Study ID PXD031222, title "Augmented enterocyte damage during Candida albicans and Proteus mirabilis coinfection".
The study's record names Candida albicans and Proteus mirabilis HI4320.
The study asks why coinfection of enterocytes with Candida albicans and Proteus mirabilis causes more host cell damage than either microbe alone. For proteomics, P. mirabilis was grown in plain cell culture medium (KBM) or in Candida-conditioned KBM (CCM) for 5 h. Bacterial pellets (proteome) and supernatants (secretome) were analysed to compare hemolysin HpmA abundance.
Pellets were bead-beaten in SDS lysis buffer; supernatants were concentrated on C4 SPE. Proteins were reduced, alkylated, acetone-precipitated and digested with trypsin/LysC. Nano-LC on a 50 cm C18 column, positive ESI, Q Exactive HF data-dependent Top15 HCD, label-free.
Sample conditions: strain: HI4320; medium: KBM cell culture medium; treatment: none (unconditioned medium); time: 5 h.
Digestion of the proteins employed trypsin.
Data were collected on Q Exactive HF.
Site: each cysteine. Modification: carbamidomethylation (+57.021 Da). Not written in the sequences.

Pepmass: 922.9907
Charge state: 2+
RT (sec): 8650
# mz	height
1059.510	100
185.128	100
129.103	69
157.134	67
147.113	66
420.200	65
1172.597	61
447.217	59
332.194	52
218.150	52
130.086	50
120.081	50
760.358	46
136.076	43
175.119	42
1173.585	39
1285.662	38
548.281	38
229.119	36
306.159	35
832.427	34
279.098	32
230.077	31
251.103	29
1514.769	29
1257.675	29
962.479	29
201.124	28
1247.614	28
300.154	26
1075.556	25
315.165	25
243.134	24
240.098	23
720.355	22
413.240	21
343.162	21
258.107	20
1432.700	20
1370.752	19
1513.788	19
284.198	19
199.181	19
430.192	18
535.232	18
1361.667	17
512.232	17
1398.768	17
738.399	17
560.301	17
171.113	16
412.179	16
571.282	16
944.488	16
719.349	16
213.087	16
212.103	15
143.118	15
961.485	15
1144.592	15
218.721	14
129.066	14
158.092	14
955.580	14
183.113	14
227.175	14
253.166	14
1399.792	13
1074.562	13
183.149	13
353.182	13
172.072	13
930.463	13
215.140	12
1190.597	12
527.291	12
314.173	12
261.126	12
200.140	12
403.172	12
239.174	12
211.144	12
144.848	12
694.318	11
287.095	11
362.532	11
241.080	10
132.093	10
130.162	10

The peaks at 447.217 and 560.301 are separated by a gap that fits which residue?
That is a gap of 113.084, so it matches leucine or isoleucine (L/I) (residue mass 113.084).

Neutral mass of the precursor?
With 1.00728 as the proton mass, (m/z − 1.00728) × 2 = 1843.967 Da.

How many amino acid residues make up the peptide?
Residues: 16.

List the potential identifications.
DYLRPDIGEILIDNAK - secure, 99%

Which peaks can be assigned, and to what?
147.113 → y1
218.150 → y2
332.194 → y3
447.217 → y4
560.301 → y5
279.098 → b2
548.281 → b4
760.358 → b6
930.463 → b8
1059.510 → b9
1172.597 → b10
1285.662 → b11
1398.768 → b12
1513.788 → b13
129.103 → y1-H2O
130.086 → y1-NH3
200.140 → y2-H2O
201.124 → y2-NH3
315.165 → y3-NH3
430.192 → y4-NH3
251.103 → a2
1144.592 → a10
1257.675 → a11
300.154 → int(IGE)
343.162 → int(IDN)
512.232 → int(PDIGE)
136.076 → Y immonium
Probable second peptide in the scan: ALVEANGDIELAIDNMR [z=2] - y1 175.119, b2 185.128, b3 284.198, y2 306.159, b4 413.240, y3 420.200, y4 535.232, y6 719.349, y9 1074.562